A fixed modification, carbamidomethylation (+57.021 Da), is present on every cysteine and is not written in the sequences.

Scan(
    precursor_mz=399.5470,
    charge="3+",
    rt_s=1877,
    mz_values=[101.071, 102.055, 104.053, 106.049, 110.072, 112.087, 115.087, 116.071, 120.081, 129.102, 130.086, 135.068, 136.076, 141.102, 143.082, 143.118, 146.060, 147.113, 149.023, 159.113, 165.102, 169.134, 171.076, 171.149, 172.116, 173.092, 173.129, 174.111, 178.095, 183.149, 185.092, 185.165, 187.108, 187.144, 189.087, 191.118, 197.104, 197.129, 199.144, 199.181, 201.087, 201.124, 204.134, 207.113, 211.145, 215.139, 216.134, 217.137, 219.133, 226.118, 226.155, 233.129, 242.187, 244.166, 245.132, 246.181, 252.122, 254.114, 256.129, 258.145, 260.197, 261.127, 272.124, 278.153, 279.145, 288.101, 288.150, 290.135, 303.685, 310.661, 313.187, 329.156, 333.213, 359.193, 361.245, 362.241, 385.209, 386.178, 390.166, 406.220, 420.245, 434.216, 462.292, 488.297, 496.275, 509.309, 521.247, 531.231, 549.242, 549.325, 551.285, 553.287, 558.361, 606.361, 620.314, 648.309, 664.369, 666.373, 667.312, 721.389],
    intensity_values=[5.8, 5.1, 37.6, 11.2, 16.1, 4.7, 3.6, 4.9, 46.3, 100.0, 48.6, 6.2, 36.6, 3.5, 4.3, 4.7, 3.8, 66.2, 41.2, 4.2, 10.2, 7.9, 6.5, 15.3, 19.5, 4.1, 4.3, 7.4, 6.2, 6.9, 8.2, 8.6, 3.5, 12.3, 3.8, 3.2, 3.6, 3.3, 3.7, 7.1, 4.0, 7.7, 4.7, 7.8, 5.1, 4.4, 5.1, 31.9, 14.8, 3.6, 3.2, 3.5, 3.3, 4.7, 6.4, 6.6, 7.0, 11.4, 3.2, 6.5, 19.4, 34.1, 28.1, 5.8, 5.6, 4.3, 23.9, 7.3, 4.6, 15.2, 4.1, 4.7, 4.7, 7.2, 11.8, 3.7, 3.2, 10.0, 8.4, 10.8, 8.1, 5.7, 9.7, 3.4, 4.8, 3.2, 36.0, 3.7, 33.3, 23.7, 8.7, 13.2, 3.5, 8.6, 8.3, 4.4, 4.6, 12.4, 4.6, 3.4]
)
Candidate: DGRGYVSTTIK (prob. 0.99)
Elemental formula: C51H85N15O18; Theoretical neutral mass: 1195.6197 Da; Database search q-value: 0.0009; Species: Mus musculus; Measured neutral mass: 1195.619 Da; Order not fixed by the main ion series: D1-R3
Labelled peaks: 112.087 [imm. R-17], 129.102 [y1-18], 130.086 [y1-17], 136.076 [imm. Y], 147.113 [y1], 242.187 [y2-18], 260.197 [y2], 272.124 [internal-STT-18], 290.135 [internal-STT], 329.156 [b3], 361.245 [y3], 386.178 [b4], 434.216 [internal-GRGY], 462.292 [y4], 521.247 [a5], 531.231 [b5-18], 549.242 [b5], 549.325 [y5], 620.314 [a6], 648.309 [b6]

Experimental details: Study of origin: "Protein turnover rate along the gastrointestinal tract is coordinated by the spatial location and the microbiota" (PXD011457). Species: Mus musculus. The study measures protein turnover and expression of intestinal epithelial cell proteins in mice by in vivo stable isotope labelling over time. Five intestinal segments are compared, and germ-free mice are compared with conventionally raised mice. Digest: trypsin. The method of fragmentation was HCD.